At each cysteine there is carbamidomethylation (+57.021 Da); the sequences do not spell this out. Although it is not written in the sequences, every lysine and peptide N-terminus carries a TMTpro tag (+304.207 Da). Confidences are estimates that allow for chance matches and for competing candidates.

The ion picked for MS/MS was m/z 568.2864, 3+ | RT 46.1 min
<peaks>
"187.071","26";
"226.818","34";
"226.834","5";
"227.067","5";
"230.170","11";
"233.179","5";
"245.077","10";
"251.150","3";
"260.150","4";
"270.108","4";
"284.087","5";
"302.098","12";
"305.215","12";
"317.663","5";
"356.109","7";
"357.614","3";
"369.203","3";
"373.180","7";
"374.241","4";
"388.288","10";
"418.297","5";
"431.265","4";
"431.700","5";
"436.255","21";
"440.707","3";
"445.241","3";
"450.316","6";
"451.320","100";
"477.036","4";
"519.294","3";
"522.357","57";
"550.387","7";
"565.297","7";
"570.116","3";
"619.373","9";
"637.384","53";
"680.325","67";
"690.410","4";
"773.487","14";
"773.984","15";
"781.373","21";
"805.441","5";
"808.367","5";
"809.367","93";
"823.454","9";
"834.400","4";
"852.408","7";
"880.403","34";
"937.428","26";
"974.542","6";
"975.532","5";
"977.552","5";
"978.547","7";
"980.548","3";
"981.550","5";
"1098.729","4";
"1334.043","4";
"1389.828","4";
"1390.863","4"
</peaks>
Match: MT[Formyl]DEAGEDAK
How sure: 0.90
Monoisotopic mass: 1701.8377 Da
Intensity explained: 71%
Neutral mass: 1701.837 Da
Order not fixed by the main ion series: none
Fragment annotation:
451.320  y1
522.357  y2
637.384  y3
823.454  y5
436.255  b1
565.297  b2
680.325  b3
809.367  b4
880.403  b5
937.428  b6
619.373  y3-H2O
805.441  y5-H2O
781.373  a4
852.408  a5
187.071  internal-GE
227.067  internal-T[Formyl]D-H2O
245.077  internal-T[Formyl]D
284.087  internal-GED-H2O
302.098  internal-GED
305.215  intact tag

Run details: Enzyme: trypsin. These spectra were measured on Orbitrap Fusion Lumos.